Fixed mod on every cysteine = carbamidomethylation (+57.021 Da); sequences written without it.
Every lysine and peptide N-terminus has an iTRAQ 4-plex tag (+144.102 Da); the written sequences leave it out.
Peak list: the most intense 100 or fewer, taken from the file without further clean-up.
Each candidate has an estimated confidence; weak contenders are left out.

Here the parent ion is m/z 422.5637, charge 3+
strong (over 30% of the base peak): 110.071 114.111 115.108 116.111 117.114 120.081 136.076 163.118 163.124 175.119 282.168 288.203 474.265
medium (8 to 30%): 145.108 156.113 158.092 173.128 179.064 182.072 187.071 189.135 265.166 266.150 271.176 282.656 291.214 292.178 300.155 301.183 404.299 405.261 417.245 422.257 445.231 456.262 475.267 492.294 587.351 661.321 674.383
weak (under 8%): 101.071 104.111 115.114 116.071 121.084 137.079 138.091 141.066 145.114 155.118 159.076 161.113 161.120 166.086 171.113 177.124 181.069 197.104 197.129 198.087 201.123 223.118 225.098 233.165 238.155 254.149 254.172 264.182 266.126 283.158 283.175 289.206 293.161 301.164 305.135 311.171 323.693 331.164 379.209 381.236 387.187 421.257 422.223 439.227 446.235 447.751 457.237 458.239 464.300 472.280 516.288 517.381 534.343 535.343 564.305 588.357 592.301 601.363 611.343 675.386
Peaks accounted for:
y_1: 175.119
y_2: 288.203
y_3: 417.245
y_4: 474.265
y_5: 587.351
y_6: 674.383
b_1: 282.168
b_2: 445.231
b_2++: 223.118
b_3: 592.301
y_1-NH3: 158.092
y_2-NH3: 271.176
y_4-NH3: 457.237
b_4-H2O: 661.321
b_4-H2O++: 331.164
a_1: 254.172
a_3: 564.305
internal GE-CO: 159.076
internal LG: 171.113
internal SL-CO: 173.128
internal GE: 187.071
internal SL: 201.123
internal LGE: 300.155
internal SLGE: 387.187
imm H: 110.071
imm F: 120.081
imm Y: 136.076
tag ion: 145.108
reporter: 114.111
reporter: 115.108
reporter: 115.114
reporter: 116.111
reporter: 117.114
imm F isotope: 121.084
imm Y isotope: 137.079
y_2 isotope: 289.206
b_2 isotope: 446.235
y_4 isotope: 475.267
y_5 isotope: 588.357
y_6 isotope: 675.386
Top hit: HYFSLGEIR
Certainty: 0.99
PTMs: only the fixed ones
Elemental formula: C56[13C]3H88N15[15N]O15
Theoretical neutral mass: 1264.6686 Da
Precursor mass error: +0.5 ppm
Explained intensity: 66%
Bonds covered: 8 of 8
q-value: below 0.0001
Organism: Mus musculus
Measured neutral mass: 1264.669 Da
Residues the ladder does not order: none

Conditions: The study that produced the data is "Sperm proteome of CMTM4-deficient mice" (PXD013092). The biological source of the sample is Mus musculus. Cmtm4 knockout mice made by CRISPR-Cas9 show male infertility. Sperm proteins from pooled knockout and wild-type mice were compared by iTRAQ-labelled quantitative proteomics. Sample conditions: material: sperm; itraq mix: Cmtm4 knockout and wild type. The protease used was trypsin. Instrument for these spectra: Q Exactive.